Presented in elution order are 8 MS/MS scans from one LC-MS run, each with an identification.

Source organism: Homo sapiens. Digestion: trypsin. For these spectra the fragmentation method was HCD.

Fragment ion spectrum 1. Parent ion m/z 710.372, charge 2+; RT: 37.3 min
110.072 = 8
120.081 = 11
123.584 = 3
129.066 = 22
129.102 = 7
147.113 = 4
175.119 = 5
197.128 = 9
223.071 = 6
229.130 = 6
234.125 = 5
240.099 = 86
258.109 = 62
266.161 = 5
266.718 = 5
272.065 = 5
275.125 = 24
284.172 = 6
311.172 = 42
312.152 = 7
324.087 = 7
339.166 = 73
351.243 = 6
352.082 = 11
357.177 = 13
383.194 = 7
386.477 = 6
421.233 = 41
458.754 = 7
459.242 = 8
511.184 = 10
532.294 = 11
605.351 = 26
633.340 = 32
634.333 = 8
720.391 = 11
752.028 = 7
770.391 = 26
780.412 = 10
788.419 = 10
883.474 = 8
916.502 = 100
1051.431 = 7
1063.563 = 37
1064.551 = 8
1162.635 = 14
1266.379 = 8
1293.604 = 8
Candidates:
* EQVFPVDALHHK	very strong, 99%
Backbone bonds with an ion: 8 of 11
Peak identities:
916.502,y8
240.099,b2-H2O
339.166,b3-H2O
258.109,b2
421.233,y3
1063.563,y9
633.340,int. PVDALH
605.351,y5
275.125,int. HH
1162.635,y10
357.177,b3
120.081,F immonium
532.294,y9++
720.391,y6
197.128,int. PV
110.072,H immonium
458.754,y8++
129.102,y1-H2O
383.194,int. PVDA
284.172,y2
266.161,y2-H2O
147.113,y1

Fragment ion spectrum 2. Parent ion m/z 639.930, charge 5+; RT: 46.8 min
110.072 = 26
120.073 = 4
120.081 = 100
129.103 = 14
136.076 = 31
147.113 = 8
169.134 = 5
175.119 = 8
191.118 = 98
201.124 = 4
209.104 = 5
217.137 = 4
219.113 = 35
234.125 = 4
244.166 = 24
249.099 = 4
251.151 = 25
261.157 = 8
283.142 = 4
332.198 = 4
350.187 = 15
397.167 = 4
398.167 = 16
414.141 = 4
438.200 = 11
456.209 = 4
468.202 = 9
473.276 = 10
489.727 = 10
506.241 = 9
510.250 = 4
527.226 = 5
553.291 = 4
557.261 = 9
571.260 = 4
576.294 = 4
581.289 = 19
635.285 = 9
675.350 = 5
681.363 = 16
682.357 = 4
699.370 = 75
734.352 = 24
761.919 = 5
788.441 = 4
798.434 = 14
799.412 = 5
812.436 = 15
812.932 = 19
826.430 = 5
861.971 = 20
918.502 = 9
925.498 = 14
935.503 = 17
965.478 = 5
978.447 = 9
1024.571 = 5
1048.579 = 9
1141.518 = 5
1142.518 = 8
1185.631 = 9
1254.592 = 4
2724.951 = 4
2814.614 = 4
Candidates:
* AFLMQHAPANDYLVTSHIHLHVPEGATPK via the M+1 peak	strong, 85%
* another sequence or form	very weak, 15%
Backbone bonds with an ion: 15 of 28
Peak identities:
120.081,F immonium
191.118,a2
699.370,y7
219.113,b2
136.076,Y immonium
110.072,H immonium
251.151,int. HI
244.166,y2
861.971,y16++
812.932,y15++ iso1
935.503,y9
681.363,y7-H2O
398.167,int. PAND
350.187,y7++
812.436,y15++
798.434,y8
129.103,y1-H2O
473.276,y5
1048.579,y10
1185.631,y11
468.202,int. MQHA
918.502,y17++
147.113,y1
761.919,y14++
209.104,int. HA
799.412,y22+++
397.167,int. MQH
456.209,int. PEGAT
283.142,int. PAN
332.198,b3
510.250,int. LMQH
201.124,int. VT

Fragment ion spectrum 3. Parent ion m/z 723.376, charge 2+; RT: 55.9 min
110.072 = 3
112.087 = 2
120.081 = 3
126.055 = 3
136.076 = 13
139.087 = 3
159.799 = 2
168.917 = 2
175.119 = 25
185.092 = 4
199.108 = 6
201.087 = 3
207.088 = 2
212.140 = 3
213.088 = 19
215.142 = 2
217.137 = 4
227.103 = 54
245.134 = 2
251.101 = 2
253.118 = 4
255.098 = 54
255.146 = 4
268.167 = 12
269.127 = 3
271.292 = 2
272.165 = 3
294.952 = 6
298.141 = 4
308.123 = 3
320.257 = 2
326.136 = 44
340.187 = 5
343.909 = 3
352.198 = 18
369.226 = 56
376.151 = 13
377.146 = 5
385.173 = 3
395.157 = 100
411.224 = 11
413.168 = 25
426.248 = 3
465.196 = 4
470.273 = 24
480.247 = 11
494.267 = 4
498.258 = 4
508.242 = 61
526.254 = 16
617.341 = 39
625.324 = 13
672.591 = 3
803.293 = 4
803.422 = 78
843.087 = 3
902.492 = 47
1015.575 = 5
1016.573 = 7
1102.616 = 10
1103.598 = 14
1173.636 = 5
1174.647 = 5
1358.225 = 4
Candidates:
* [Acetyl]-TEASLVWFTPPR	very strong, 99%
Backbone bonds with an ion: 9 of 11
Peak identities:
803.422,y6
369.226,y3
255.098,b2-H2O
902.492,y7
326.136,b3-H2O
617.341,y5
413.168,b4-H2O
175.119,y1
470.273,y4
352.198,y3-NH3
526.254,b5-H2O
625.324,b6-H2O
1102.616,y9
1016.573,y8 iso1
199.108,int. TP
1015.575,y8
1174.647,y10 iso1
1173.636,y10
255.146,y2-NH3
201.087,int. EA
120.081,F immonium
112.087,R-NH3 immonium

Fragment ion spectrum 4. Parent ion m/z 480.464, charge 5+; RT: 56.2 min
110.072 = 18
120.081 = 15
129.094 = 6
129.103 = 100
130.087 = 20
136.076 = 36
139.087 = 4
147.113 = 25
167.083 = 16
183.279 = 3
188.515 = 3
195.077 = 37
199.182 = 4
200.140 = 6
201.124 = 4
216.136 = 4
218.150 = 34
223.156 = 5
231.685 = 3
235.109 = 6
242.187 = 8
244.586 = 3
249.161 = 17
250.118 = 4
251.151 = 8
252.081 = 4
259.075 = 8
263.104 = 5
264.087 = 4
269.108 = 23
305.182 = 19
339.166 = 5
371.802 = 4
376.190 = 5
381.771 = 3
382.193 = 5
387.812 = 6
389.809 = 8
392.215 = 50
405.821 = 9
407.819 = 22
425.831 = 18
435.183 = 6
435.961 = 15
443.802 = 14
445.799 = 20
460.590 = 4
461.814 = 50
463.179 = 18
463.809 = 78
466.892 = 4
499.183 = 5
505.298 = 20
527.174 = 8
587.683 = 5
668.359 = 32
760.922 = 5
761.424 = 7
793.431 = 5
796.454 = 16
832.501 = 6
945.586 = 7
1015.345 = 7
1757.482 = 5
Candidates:
* EM[Oxidation]MHISKLKDFLIKYISSAK	strong, 85%
* EMM[Oxidation]HISKLKDFLIKYISSAK	very weak, 5%
These differ only in where the modification sits.
Backbone bonds with an ion: 7 of 19
Peak identities, assuming the first:
129.103,y1-H2O
392.215,y4
136.076,Y immonium
218.150,y2
668.359,y6
147.113,y1
130.087,y1-NH3
505.298,y5
305.182,y3
110.072,H immonium
796.454,y7
120.081,F immonium
259.075,b2-H2O
527.174,b4-H2O
200.140,y2-H2O
376.190,int. DFL
382.193,int. MHI
201.124,y2-NH3
264.087,b4-H2O++

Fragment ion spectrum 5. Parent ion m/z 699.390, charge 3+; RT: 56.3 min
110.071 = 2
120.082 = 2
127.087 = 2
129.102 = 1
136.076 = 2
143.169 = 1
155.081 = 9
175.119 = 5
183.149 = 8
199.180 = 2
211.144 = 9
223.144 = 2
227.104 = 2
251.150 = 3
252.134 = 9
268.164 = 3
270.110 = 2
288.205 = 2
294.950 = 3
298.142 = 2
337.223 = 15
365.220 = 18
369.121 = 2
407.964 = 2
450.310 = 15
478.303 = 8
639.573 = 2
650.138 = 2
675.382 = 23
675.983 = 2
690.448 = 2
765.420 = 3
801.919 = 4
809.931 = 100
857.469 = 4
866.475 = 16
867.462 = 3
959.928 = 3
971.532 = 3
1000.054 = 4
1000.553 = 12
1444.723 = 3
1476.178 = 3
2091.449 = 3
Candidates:
* PGPLLPGDSAFRLVSAETLR	strong, 90%
Backbone bonds with an ion: 8 of 19
Peak identities:
809.931,y15++
675.382,y12++
365.220,b4
866.475,y16++
337.223,a4
450.310,a5
211.144,int. PL
155.081,b2
252.134,b3
183.149,int. PL-CO
478.303,b5
175.119,y1
1000.054,y19++
857.469,y16-H2O++
268.164,int. GPL
288.205,y2
270.110,int. PGD
120.082,F immonium
127.087,a2

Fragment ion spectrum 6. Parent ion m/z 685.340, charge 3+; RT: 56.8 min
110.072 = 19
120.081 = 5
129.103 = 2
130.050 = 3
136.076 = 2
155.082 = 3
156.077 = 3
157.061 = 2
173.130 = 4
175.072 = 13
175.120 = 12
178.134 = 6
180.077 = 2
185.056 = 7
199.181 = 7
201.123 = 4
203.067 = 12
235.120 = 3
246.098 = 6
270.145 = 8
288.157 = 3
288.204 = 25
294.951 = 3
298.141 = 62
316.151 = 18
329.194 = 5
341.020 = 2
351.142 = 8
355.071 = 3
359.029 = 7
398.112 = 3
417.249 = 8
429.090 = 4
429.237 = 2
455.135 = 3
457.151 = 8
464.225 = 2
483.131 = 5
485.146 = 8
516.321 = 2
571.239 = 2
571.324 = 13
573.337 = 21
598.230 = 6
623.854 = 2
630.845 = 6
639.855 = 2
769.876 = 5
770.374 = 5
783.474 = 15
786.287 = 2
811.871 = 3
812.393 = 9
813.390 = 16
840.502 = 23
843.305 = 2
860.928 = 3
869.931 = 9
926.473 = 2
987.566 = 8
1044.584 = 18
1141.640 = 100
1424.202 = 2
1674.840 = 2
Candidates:
* [Carbamyl]-DSLLSGC[Carbamidomethyl]HPGFGPLGVELR	very strong, 99%
Backbone bonds with an ion: 11 of 18
Peak identities:
1141.640,y11
288.204,y2
840.502,y8
573.337,y5
110.072,H immonium
1044.584,y10
783.474,y7
571.324,y11++
175.120,y1
987.566,y9
417.249,y3
630.845,y12-H2O++
120.081,F immonium
201.123,int. SL
173.130,int. SL-CO
155.082,int. PG
235.120,int. HP
516.321,y4
639.855,y12++

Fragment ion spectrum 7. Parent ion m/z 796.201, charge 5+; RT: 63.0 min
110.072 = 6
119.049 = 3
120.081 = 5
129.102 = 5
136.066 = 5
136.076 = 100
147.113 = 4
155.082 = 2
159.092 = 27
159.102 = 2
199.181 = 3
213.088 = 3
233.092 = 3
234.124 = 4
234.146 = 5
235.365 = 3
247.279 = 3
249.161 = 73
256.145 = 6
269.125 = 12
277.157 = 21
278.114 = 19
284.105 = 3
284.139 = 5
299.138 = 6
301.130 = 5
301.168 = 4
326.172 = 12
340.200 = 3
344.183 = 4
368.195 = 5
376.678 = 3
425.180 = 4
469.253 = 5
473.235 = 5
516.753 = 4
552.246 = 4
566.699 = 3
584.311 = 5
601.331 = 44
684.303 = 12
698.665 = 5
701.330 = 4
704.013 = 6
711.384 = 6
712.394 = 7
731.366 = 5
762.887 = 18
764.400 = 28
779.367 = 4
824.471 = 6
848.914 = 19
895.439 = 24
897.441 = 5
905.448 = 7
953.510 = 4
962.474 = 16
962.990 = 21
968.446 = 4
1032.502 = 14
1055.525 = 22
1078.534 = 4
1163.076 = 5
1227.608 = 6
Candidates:
* LYYNFPWGKELIETLWNLGDHELLHMYPGNVSK	strong, 90%
Backbone bonds with an ion: 13 of 32
Peak identities:
136.076,Y immonium
249.161,a2
601.331,y6
764.400,y7
159.092,W immonium
895.439,y8
1055.525,y18++
277.157,b2
278.114,int. YN
848.914,y15++
762.887,b12++
962.474,y17++
1032.502,y9
269.125,int. PGN
684.303,b5-NH3
326.172,int. IET-H2O
905.448,y16++
110.072,H immonium
704.013,y18+++
256.145,int. PW-CO
711.384,int. PWGKEL
129.102,y1-H2O
120.081,F immonium
301.130,int. WN
284.139,int. PW
234.146,y2
584.311,y6-NH3
368.195,int. PGNV
344.183,int. IET
425.180,int. YNF
701.330,b5
147.113,y1
301.168,y6++
516.753,y9++
155.082,int. PG

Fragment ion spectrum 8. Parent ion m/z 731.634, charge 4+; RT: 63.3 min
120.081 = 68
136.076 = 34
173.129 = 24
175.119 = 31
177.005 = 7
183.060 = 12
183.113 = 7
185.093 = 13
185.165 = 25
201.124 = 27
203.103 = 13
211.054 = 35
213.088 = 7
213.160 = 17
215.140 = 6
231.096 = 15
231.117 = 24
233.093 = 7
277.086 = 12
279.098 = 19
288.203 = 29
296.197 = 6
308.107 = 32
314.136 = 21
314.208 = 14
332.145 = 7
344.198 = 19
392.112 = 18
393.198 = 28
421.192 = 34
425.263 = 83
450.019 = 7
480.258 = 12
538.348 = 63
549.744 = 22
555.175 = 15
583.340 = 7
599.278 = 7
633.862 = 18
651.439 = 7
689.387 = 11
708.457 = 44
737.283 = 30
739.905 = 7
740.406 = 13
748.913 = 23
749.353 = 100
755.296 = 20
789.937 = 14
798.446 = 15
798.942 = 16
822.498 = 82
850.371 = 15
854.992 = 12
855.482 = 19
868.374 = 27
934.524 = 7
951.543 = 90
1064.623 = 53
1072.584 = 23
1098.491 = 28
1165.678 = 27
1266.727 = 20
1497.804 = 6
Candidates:
* YDEM[Oxidation]SILFTVLVTETTLENGLIHLR	very strong, 99%
Backbone bonds with an ion: 18 of 24
Peak identities:
951.543,y8
425.263,y3
822.498,y7
120.081,F immonium
538.348,y4
1064.623,y9
708.457,y6
136.076,Y immonium
175.119,y1
737.283,b6-H2O
288.203,y2
1098.491,b9-H2O
201.124,int. SI
868.374,b7
1165.678,y10
185.165,int. VL-CO
173.129,int. SI-CO
748.913,y13++
314.136,int. TET-H2O
755.296,b6
1266.727,y11
279.098,b2
392.112,int. DEM[Oxidation]
633.862,y11++
213.160,int. VL
798.942,y14++ iso1
231.096,int. TE
555.175,b4
850.371,b7-H2O
798.446,y14++
314.208,int. SIL
789.937,y14-NH3++
203.103,int. TT
185.093,int. TT-H2O
740.406,y13-NH3++
854.992,y15++
277.086,int. EM[Oxidation]
689.387,y12-H2O++
583.340,y10++
651.439,y5
934.524,y8-NH3
332.145,int. TET
213.088,int. TE-H2O
183.113,int. SI-H2O
739.905,y13-H2O++
296.197,int. SIL-H2O
215.140,int. TL